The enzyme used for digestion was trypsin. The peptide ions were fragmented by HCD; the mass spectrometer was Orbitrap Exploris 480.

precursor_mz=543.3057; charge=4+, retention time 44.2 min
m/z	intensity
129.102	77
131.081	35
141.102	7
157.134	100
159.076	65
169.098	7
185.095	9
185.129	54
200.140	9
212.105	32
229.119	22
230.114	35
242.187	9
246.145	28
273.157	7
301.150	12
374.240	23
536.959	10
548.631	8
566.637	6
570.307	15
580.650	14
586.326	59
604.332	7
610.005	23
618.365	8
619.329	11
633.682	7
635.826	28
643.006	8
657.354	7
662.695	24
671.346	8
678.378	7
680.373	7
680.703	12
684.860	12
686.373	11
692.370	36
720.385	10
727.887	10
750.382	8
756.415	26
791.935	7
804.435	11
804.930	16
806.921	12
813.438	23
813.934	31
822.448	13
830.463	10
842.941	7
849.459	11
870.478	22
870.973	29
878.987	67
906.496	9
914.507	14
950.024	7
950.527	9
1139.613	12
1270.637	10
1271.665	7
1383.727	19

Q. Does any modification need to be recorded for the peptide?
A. None.

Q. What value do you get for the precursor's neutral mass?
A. The neutral mass is 2169.194 Da, from (m/z − 1.00728) × 4.

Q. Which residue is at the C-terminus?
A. L/I (leucine or isoleucine).

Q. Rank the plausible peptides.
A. {"LASAAPADKLRETLDMLKNI": "99%"}

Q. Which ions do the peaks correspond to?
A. 157.134: a2 | 185.129: b2 | 212.105: internal-ASA-18 | 229.119: y2-17 | 230.114: internal-ASA | 246.145: y2 | 301.150: internal-ASAA | 374.240: y3 | 586.326: y15(3+) | 610.005: y16(3+) | 618.365: y5 | 633.682: y17(3+) | 662.695: y18(3+) | 680.373: b19(3+) | 680.703: b19(3+) isotope | 686.373: y19(3+) | 830.463: y14(2+) | 870.478: y15-17(2+) | 870.973: y15-17(2+) isotope | 878.987: y15(2+) | 914.507: y16(2+) | 950.024: y17(2+) | 950.527: y17(2+) isotope